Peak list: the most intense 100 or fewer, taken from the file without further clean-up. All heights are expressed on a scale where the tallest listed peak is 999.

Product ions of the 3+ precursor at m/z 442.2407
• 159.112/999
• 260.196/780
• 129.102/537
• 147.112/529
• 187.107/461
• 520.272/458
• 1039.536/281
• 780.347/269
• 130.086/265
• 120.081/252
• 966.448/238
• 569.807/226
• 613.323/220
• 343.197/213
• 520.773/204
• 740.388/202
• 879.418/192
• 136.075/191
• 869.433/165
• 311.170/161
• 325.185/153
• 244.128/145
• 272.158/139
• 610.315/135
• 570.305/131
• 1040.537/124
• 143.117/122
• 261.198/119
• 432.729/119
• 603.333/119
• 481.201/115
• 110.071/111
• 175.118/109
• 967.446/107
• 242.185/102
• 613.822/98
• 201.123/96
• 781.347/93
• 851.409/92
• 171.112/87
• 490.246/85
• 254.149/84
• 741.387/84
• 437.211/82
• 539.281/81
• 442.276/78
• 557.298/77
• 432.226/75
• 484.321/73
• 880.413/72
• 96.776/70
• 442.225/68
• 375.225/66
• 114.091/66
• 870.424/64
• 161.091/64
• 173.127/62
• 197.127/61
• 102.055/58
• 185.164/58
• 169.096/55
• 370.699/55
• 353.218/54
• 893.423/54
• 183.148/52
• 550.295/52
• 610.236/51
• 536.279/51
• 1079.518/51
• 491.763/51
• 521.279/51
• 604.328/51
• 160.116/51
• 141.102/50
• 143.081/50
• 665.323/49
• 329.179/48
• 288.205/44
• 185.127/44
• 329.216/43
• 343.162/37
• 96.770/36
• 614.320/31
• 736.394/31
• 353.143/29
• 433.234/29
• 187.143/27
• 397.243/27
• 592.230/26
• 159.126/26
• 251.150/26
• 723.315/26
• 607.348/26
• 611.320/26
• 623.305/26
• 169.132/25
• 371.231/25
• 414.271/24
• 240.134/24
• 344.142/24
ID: VSVGLEHIDDIK
Confidence: 0.99
Molecular formula: C58H97N15O20
Cleavages seen: 11 of 11
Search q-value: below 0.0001
Observed mass: 1323.700 Da
Residues the ladder does not order: none
Peaks accounted for:
102.06 Imm-E
110.07 Imm-H
129.10 y1-H2O
130.09 y1-NH3
143.12 int GL-CO
147.11 y1
159.11 a2
160.12 a2 isotope
169.10 b2-H2O
171.11 int GL
187.11 b2
242.19 y2-H2O
244.13 int SVG
251.15 int HI
260.20 y2
261.20 y2 isotope
325.19 b4-H2O
343.20 b4
344.14 int IDD
370.70 y6++
375.23 y3
437.21 int GLEH
481.20 int HIDD
490.25 y4
491.76 y8++
520.27 y9++
520.77 y9++ isotope
521.28 y9++ 2nd isotope
569.81 y10++
570.31 y10++ isotope
603.33 y5
613.32 y11++
613.82 y11++ isotope
614.32 y11++ 2nd isotope
740.39 y6
741.39 y6 isotope
869.43 y7
1039.54 y9
1040.54 y9 isotope

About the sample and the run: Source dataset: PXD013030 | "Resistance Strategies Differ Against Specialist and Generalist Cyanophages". The sample: organism: Synechococcus; treatment: cyanophage infection. Cleavage enzyme: trypsin. Instrument: Q Exactive (fragmentation by HCD).